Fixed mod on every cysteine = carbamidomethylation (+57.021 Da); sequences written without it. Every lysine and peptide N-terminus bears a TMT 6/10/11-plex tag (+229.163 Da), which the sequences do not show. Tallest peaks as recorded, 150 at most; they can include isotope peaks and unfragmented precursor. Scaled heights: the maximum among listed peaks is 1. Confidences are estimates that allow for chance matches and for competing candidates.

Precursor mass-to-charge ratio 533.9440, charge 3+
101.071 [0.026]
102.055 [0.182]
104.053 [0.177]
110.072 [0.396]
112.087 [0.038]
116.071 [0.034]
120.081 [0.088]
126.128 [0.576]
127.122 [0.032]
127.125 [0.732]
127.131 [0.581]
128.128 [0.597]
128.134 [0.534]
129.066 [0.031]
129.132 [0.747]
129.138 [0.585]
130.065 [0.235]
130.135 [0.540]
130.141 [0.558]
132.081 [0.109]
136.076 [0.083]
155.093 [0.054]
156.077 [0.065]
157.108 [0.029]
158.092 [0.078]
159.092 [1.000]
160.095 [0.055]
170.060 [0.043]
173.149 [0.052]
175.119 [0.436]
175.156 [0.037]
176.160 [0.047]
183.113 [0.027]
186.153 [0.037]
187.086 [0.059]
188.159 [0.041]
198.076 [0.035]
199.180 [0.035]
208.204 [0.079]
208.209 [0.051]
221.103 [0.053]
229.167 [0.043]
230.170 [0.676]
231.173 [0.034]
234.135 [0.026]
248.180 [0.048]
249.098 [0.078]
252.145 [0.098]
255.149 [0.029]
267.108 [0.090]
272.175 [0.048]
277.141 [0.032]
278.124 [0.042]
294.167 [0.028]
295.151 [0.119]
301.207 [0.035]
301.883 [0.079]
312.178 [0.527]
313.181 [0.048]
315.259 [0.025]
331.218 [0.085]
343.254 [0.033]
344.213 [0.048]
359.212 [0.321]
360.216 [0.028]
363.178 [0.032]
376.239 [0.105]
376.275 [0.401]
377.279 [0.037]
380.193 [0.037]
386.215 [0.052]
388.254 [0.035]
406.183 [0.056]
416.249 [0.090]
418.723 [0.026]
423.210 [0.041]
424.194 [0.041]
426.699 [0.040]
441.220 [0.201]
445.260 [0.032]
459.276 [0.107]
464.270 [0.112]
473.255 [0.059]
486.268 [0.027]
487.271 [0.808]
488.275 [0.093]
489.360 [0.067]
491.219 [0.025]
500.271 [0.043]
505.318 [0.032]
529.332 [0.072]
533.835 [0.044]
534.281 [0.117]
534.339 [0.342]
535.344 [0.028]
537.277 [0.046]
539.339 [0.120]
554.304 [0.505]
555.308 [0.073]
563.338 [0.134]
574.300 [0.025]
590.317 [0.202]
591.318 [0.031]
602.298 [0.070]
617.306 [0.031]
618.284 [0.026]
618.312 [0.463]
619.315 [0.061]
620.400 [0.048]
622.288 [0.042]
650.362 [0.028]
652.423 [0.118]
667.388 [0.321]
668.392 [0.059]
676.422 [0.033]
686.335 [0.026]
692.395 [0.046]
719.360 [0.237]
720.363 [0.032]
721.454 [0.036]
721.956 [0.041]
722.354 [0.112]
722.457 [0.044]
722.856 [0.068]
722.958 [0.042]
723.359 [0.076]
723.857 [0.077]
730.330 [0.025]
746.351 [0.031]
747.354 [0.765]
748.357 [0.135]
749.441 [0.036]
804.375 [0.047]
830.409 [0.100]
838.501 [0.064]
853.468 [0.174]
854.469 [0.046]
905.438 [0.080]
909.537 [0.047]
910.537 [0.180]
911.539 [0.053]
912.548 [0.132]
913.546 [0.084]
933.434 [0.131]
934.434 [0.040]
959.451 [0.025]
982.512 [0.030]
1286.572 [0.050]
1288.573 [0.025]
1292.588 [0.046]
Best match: EQMEWLIEHR, probability 0.99
Mods: only the fixed ones; Theoretical neutral mass: 1598.8078 Da; Intensity explained: 72%; Cleavages seen: 9 of 9; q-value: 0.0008; Protein: Cullin-5 (Cul5, Q9D5V5); Residues: 755-764; Measured neutral mass: 1598.810 Da; Order taken from the database: none
Fragment assignments: y1 at 175.119, y2 at 312.178, y3 at 441.220, y4 at 554.304, y5 at 667.388, y6 at 853.468, y7 at 982.512, b1 at 359.212, b2 at 487.271, b3 at 618.312, b4 at 747.354, b5 at 933.434, y1-H2O at 157.108, y1-NH3 at 158.092, y2-H2O at 294.167, y2-NH3 at 295.151, y3-H2O at 423.210, y3-NH3 at 424.194, y4-NH3 at 537.277, y5-NH3 at 650.362, y6-NH3^2 at 418.723, b4-NH3 at 730.330, a1 at 331.218, a2 at 459.276, a3 at 590.317, a4 at 719.360, a5 at 905.438, internal EH-H2O at 249.098, internal EH at 267.108, internal IEH at 380.193, Q immonium at 101.071, E immonium at 102.055, M immonium at 104.053, H immonium at 110.072, R-NH3 immonium at 112.087, W immonium at 159.092, tag ion at 230.170, reporter at 126.128, reporter at 127.122, reporter at 127.125, reporter at 127.131, reporter at 128.128, reporter at 128.134, reporter at 129.132, reporter at 129.138, reporter at 130.135, reporter at 130.141, W immonium isotope at 160.095, tag ion isotope at 231.173, y2 isotope at 313.181, b1 isotope at 360.216, b2 isotope at 488.275, y4 isotope at 555.308, a3 isotope at 591.318, b3 isotope at 619.315, y5 isotope at 668.392, a4 isotope at 720.363, b4 isotope at 748.357, y6 isotope at 854.469, b5 isotope at 934.434

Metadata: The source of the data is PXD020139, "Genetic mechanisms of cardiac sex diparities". The sample was taken from Mus musculus. The sample: material: heart; mixed conditions: sexes and strains or genotypes in one TMT set; fraction: 3. enzyme=trypsin. The instrument was Q Exactive HF, and the fragmentation method was HCD.